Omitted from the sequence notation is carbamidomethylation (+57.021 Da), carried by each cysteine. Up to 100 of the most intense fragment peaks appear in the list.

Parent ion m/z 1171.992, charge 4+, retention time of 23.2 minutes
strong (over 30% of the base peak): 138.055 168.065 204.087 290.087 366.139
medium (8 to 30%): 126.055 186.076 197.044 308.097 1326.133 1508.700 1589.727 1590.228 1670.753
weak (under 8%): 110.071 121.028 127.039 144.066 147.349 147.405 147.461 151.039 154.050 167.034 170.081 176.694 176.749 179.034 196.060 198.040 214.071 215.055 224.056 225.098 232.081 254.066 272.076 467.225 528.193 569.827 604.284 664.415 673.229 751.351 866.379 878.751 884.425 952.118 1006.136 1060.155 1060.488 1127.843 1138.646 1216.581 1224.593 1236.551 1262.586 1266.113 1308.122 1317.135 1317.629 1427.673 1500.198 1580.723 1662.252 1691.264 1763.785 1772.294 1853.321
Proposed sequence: no peptide assigned

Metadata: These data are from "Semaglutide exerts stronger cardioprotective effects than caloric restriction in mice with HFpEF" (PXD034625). Sample from Mus musculus. The sample: material: blood plasma. The peptides result from digestion with trypsin. Which fragmentation method? HCD.